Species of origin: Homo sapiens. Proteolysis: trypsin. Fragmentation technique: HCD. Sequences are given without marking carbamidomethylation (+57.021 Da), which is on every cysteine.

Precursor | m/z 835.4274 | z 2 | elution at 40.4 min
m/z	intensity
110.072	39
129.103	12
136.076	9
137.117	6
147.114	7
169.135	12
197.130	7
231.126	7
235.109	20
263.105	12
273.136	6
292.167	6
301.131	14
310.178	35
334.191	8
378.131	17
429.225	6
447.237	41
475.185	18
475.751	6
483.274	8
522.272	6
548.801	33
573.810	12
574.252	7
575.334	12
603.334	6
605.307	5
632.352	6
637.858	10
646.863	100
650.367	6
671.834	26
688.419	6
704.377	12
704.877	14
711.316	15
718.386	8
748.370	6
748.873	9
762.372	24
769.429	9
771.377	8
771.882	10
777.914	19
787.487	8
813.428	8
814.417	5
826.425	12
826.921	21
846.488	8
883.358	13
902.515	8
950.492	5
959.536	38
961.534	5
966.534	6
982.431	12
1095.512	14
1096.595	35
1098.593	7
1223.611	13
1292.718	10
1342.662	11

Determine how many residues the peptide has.
14 amino acid residues.

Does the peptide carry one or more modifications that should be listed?
Negative.

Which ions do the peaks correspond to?
  147.114 y1 +K
  310.178 y2 +Y
  447.237 y3 +H
  575.334 y4 +K
  688.419 y5 +I
  787.487 y6 +V
  902.515 y7 +D
  959.536 y8 +G
  1096.595 y9 +H
  548.801 y9++
  1292.718 y11 +PV
  646.863 y11++
  704.377 y12++ +D
  777.914 y13++ +F
  263.105 b2 +DF
  378.131 b3 +D
  475.185 b4 +P
  574.252 b5 +V
  711.316 b6 +H
  883.358 b8 +GD
  982.431 b9 +V
  1095.512 b10 +I
  1223.611 b11 +K
  762.372 b13++ +HY
  129.103 y1-H2O
  292.167 y2-H2O
  429.225 y3-H2O
  637.858 y11-H2O++
  1342.662 b12-H2O
  671.834 b12-H2O++
  235.109 a2
  826.425 precursor-H2O++
  169.135 int PV-CO
  197.130 int PV
  273.136 int HY-CO
  301.131 int HY
  334.191 int PVH
  605.307 int PVHGDV
  110.072 immonium H
  136.076 immonium Y
  704.877 y12++ 13C
  826.921 precursor-H2O++ 13C

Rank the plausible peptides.
DFDPVHGDVIKHYK - 99%

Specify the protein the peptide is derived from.
Tyrosine-protein kinase Lyn (LYN, P07948), residues 171 to 184.

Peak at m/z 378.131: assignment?
What appears at m/z 378.131 is b3, namely the first 3 residues (DFD), charge 1+.